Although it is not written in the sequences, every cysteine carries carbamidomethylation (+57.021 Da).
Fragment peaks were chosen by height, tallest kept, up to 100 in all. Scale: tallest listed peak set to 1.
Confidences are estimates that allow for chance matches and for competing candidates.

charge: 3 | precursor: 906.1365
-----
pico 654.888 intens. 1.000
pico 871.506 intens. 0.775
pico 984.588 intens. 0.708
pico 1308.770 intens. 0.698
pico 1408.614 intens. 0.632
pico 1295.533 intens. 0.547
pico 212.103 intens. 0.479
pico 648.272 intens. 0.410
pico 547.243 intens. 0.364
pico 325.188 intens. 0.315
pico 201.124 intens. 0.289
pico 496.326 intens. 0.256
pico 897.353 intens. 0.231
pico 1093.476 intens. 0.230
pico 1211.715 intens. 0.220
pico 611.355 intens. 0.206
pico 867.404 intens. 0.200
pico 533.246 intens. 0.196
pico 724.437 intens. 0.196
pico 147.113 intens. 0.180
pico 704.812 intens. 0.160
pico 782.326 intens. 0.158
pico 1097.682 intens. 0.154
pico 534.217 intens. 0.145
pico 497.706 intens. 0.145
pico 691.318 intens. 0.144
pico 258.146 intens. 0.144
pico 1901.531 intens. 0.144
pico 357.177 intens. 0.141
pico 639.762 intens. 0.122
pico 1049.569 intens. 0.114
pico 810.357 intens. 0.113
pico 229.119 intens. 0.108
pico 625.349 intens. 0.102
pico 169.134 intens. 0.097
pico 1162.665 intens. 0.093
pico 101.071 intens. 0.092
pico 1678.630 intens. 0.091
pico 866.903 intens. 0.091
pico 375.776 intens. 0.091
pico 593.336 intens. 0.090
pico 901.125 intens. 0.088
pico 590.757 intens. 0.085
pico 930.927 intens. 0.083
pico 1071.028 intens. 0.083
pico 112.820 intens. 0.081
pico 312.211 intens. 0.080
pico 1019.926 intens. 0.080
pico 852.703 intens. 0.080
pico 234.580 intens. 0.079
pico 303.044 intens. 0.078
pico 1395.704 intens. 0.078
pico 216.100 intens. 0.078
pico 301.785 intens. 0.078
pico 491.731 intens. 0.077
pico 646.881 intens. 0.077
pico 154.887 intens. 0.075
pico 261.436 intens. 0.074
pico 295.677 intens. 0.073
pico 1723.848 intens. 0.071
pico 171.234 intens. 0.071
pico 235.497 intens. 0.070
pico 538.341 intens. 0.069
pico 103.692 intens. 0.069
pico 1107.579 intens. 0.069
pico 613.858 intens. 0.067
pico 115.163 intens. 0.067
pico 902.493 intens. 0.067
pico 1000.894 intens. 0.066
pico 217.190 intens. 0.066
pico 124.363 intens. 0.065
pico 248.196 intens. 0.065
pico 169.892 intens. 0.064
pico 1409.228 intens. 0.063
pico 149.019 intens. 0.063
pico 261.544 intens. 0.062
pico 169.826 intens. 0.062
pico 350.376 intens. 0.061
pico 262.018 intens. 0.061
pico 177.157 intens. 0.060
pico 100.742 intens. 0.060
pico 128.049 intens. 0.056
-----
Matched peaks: 147.113 [y1] | 496.326 [y4] | 611.355 [y5] | 724.437 [y6] | 871.506 [y7] | 984.588 [y8] | 1097.682 [y9] | 1211.715 [y10] | 1308.770 [y11] | 654.888 [y11++] | 782.326 [b6] | 897.353 [b7] | 497.706 [b8++] | 1093.476 [b9] | 547.243 [b9++] | 590.757 [b10++] | 1295.533 [b11] | 648.272 [b11++] | 1408.614 [b12] | 704.812 [b12++] | 810.357 [b14++] | 866.903 [b15++] | 593.336 [y5-H2O] | 639.762 [b11-NH3++] | 201.124 [DL-CO internal] | 212.103 [PN internal] | 229.119 [DL internal] | 325.188 [LPN internal] | 101.071 [immonium Q]
Proposed sequence: [+43.0058]-DIQNMHDPVSDLPNLLFLDHVLK
Probability: 0.99
Formula: C121H190N32O37S
Theoretical neutral mass: 2715.3690 Da
Precursor error: +6.9 ppm
Cleavages seen: 15 of 22
From protein: Nebulette (NEBL, O76041)
Organism: Homo sapiens
Order not shown by the fragments: D1-H6, H20-L22

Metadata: This one is from Homo sapiens. Enzymatic digestion was performed using trypsin. Peptides were fragmented with HCD.